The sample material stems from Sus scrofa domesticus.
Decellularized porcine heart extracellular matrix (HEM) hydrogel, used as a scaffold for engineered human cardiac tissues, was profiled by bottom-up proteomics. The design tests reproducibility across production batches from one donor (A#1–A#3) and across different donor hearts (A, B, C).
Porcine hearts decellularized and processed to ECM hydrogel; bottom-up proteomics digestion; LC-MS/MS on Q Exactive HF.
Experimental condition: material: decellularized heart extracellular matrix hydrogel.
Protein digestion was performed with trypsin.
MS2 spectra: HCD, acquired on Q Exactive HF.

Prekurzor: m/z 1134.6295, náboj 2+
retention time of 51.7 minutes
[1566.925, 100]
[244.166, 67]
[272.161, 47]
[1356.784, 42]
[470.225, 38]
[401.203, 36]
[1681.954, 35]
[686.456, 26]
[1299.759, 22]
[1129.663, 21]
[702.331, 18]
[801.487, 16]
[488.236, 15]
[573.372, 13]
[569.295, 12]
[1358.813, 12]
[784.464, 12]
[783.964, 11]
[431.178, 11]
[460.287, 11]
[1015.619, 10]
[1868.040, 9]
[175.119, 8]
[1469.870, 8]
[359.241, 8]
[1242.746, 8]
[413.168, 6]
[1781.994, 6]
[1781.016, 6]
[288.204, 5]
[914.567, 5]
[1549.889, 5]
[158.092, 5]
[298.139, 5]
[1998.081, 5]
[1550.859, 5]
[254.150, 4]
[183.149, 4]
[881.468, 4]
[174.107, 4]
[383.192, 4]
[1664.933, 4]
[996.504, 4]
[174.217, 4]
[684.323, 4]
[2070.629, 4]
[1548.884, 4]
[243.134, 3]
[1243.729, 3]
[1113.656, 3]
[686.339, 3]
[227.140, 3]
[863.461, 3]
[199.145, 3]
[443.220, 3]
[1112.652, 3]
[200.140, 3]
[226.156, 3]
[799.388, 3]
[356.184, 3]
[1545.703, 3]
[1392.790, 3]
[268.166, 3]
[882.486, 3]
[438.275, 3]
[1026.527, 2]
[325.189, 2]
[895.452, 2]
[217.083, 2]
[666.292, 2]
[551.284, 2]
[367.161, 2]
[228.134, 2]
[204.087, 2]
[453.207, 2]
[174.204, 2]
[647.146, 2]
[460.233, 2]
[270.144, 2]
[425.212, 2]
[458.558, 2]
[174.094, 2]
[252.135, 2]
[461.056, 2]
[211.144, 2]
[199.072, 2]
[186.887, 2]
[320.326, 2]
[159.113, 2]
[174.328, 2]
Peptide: [Carbamidomethyl]-TLESVDPLGGLNTIDILTAIR [75%]
Neutral mass: 2267.244 Da
Marked peaks: y1-NH3 = 158.092; y1 = 175.119; int PL-CO = 183.149; int ES-H2O = 199.072; int LN-CO = 200.140; int PL = 211.144; int ES = 217.083; int LN = 228.134; int LE = 243.134; a2 = 244.166; b2-H2O = 254.150; int PLG = 268.166; b2 = 272.161; y2 = 288.204; int PLGG = 325.189; y3 = 359.241; b3-H2O = 383.192; b3 = 401.203; int ESVD = 431.178; int PLGGL = 438.275; y4 = 460.287; b4-H2O = 470.225; b4 = 488.236; b5-H2O = 569.295; y5 = 573.372; b6-H2O = 684.323; y6 = 686.456; b6 = 702.331; y15^2 = 783.964; y7-NH3 = 784.464; b7 = 799.388; y7 = 801.487; y8 = 914.567; y9 = 1015.619; y10 = 1129.663; y11 = 1242.746; y12 = 1299.759; y13 = 1356.784; y14 = 1469.870; y15-NH3 = 1549.889; y15 = 1566.925; y16-NH3 = 1664.933; y16 = 1681.954; y17 = 1781.016; y18 = 1868.040